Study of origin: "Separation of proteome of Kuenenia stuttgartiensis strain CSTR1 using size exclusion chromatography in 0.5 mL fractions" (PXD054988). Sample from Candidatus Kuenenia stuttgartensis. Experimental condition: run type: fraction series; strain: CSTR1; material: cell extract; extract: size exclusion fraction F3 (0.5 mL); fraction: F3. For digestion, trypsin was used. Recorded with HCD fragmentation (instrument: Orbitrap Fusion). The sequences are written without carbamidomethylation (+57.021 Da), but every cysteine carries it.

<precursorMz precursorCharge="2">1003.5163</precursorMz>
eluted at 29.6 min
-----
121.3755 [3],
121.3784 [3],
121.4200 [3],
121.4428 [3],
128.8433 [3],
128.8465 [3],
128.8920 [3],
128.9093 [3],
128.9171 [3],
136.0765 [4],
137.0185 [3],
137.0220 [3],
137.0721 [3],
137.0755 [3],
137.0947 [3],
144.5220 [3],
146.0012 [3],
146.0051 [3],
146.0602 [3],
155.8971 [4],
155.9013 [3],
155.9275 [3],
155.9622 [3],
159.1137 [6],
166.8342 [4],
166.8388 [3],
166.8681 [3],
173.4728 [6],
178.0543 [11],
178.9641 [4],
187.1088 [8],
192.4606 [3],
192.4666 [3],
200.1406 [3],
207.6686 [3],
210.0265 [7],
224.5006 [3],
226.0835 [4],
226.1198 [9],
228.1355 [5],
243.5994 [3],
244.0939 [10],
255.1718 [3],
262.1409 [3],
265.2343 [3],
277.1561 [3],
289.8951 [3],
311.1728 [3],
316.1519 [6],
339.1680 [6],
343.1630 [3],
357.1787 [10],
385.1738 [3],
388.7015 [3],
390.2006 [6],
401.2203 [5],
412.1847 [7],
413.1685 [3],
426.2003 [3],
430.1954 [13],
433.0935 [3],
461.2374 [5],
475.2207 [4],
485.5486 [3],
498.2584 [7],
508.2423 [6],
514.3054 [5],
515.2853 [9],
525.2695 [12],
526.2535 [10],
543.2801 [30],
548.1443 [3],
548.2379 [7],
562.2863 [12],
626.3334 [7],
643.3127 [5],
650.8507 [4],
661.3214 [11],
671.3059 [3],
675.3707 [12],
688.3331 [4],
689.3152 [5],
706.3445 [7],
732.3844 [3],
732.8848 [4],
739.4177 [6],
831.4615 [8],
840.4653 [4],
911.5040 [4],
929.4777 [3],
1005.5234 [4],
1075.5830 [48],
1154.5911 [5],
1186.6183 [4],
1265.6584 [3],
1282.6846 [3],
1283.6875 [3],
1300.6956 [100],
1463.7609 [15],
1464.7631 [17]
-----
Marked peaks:
mz,ion
262.1409,y2
390.2006,y4
461.2374,y5
562.2863,y6
675.3707,y7
831.4615,y9
1075.5830,y11
1300.6956,y13
650.8507,y13++
1463.7609,y14
732.3844,y14++
187.1088,b2
316.1519,b3
430.1954,b4
543.2801,b5
706.3445,b6
1186.6183,y12-NH3
1282.6846,y13-H2O
412.1847,b4-H2O
413.1685,b4-NH3
525.2695,b5-H2O
526.2535,b5-NH3
688.3331,b6-H2O
689.3152,b6-NH3
159.1137,a2
515.2853,a5
200.1406,int NL-CO
226.0835,int EN-H2O
226.1198,int PQ
228.1355,int NL
244.0939,int EN
277.1561,int LY
339.1680,int ENL-H2O
343.1630,int VEN
357.1787,int ENL
401.2203,int PFGV
514.3054,int PFGVI
626.3334,int PQPFGV
136.0765,imm. Y
732.8848,y14++ isotope
1283.6875,y13-H2O isotope
1464.7631,y14 isotope
Proposed sequence: SVENLYPQPFGVITAGADK
Certainty: 99%
Elemental formula: C91H140N22O29 | Error: +1.2 ppm | Share of listed intensity explained: 68% | Cleavages seen: 12 of 18 | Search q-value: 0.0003 | Source protein: Glutamate synthase (NADPH) large chain (KsCSTR_24380, Q1Q3W5) | Taxon: Kuenenia stuttgartiensis | Stretches of unproven order: S1-V2, P7-Q8, P9-F10, G11-V12, G16-A17, D18-K19